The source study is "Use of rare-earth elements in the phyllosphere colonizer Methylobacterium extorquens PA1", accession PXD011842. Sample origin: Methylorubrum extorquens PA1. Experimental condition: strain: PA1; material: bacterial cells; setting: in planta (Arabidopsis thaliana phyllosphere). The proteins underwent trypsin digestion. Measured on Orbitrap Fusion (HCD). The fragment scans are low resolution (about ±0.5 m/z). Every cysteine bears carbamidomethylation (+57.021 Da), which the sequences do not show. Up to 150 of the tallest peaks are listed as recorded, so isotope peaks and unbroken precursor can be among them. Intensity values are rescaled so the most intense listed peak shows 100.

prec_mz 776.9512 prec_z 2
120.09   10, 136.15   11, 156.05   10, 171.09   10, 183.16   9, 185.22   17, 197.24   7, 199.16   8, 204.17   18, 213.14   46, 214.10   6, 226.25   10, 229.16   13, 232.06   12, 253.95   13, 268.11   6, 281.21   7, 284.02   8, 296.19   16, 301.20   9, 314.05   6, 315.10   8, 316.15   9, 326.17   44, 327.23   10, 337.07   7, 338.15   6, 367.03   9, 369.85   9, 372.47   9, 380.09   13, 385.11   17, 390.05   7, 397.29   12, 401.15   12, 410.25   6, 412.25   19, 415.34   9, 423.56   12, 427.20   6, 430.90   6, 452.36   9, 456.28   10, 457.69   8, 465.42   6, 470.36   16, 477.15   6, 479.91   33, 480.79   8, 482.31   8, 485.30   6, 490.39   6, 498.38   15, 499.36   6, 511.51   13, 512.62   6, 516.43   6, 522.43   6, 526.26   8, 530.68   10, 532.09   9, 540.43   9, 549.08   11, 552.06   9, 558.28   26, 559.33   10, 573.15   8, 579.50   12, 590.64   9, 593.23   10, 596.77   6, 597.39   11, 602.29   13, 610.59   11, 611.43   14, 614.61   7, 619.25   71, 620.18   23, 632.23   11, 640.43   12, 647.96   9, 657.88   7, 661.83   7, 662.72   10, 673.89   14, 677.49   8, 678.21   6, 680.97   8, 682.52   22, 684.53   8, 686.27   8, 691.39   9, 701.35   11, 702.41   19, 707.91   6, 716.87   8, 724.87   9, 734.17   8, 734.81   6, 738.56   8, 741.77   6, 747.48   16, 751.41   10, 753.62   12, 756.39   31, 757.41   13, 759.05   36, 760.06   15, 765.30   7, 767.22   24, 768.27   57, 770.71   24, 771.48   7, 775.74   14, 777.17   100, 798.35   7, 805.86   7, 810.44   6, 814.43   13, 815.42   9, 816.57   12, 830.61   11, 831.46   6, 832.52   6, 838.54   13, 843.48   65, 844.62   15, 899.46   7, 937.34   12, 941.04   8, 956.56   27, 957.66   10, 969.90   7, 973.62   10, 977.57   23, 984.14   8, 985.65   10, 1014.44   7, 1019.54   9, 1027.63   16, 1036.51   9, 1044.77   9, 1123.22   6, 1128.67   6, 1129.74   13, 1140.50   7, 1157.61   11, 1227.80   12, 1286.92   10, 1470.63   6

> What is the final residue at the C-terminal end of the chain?
That is lysine (K).

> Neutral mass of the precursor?
The m/z less the proton mass (1.00728), all multiplied by 2, is 1551.888 Da.

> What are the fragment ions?
843.48 y9, 768.27 precursor-H2O^2, 213.14 b2, 326.17 b3, 756.39 y8, 956.56 y10, 558.28 y6, 977.57 b10-H2O, 682.52 a7, 204.17 y2, 185.22 a2, 1027.63 y11, 844.62 y9 isotope, 498.38 a5, 757.41 y8 isotope, 579.50 b6-H2O, 1227.80 y13, 397.29 a4, 597.39 b6, 957.66 y10 isotope, 559.33 y6 isotope, 316.15 y3-NH3, 1128.67 y12

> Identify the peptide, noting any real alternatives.
LVLVTAISPTPAGEGK (almost certain, 99%)

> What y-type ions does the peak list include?
y2, y6, y8, y9, y10, y11, y12 and y13.

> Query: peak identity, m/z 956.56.
Ion: y10. m/z: 956.56. Corresponds to the last 10 residues (ISPTPAGEGK), charge 1+.

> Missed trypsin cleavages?
None were missed.